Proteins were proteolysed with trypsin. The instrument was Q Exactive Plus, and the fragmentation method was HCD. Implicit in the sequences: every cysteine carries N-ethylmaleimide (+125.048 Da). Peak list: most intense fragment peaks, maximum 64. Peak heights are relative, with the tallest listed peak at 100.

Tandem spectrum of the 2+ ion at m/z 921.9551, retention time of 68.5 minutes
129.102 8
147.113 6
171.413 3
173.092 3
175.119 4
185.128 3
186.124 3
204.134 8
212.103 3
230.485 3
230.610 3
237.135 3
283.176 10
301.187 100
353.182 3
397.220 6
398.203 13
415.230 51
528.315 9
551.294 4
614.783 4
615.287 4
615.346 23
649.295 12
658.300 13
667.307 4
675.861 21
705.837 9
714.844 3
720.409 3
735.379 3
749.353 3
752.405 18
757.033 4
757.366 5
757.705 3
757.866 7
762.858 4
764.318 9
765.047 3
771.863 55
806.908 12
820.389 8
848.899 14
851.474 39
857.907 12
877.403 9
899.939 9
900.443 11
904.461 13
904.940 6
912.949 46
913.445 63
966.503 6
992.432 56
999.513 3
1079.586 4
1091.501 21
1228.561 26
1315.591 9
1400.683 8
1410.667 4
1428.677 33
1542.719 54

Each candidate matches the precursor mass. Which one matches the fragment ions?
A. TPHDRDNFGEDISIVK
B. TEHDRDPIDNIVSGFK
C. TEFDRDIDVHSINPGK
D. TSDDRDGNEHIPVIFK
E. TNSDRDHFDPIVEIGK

C, i.e. TEFDRDIDVHSINPGK. b and y ions matched in the spectrum: 2 for A, 3 for B, 27 for C, 2 for D and 4 for E.

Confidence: 99%
Marked peaks: 301.19 (y3); 913.45 (precursor-NH3++); 992.43 (b8); 771.86 (b13++); 1542.72 (b13); 415.23 (y4); 912.95 (precursor-H2O++); 851.47 (y8); 1428.68 (b12); 1228.56 (b10); 615.35 (y6); 675.86 (y12++); 1091.50 (b9); 752.41 (y7); 848.90 (b15++); 398.20 (y4-NH3); 658.30 (b11++); 806.91 (y14++); 649.30 (b5); 283.18 (y3-H2O); 528.32 (y5); 764.32 (b6); 1315.59 (b11); 877.40 (b7); 705.84 (b12-H2O++); 204.13 (y2); 129.10 (y1-H2O); 820.39 (b14++); 1400.68 (a12); 147.11 (y1); 397.22 (y4-H2O); 966.50 (y9); 1079.59 (y10); 1410.67 (b12-H2O); 615.29 (b10++ 13C); 614.78 (b10++); 762.86 (b13-H2O++); 735.38 (y7-NH3); 714.84 (b12++); 212.10 (int(NP)); 186.12 (y2-H2O); 237.14 (int(VH))